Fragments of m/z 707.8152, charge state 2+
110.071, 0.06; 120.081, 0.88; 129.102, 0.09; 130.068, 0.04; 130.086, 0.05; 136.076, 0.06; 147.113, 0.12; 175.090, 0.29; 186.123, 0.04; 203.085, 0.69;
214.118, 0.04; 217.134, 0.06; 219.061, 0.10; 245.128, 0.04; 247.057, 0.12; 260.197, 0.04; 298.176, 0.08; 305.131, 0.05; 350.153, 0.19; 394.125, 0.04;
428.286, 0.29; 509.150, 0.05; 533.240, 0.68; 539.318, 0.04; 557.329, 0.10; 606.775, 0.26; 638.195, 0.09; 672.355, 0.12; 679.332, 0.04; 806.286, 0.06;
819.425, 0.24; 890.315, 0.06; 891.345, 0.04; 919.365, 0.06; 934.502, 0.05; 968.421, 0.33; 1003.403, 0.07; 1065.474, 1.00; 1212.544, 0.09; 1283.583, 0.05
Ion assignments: 147.113 y1; 260.197 y2; 428.286 y4; 557.329 y5; 672.355 y6; 819.425 y7; 968.421 y8; 1065.474 y9; 533.240 y9++; 1212.544 y10; 606.775 y10++; 1283.583 y11; 203.085 b2; 350.153 b3; 129.102 y1-H2O; 130.086 y1-NH3; 539.318 y5-H2O; 175.090 a2; 217.134 int FP-CO; 219.061 int PC(mmts)-CO; 245.128 int FP; 247.057 int PC(mmts); 394.125 int FPC(mmts); 509.150 int PC(mmts)FD; 638.195 int PC(mmts)FDE; 120.081 imm. F
Possible peptides:
1. MAFPC(mmts)FDEPALK, probability 99%
Modifications: methylthio (MMTS) blocking on C5
Monoisotopic mass: 1413.6131 Da
Precursor error: +1.9 ppm
Bonds covered: 10 of 11
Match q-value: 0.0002
Species: Rattus norvegicus

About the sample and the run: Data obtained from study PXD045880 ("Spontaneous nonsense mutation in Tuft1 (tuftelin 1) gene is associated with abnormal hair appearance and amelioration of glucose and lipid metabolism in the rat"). Derived from Rattus norvegicus. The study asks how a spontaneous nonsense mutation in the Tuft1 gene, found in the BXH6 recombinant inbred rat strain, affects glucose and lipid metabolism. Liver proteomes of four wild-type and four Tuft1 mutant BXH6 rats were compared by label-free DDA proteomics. Sample details: strain: BXH6 recombinant inbred; material: liver; genotype: wild type. Enzymatic digestion was performed using trypsin. Acquired on Orbitrap Exploris 480 with HCD.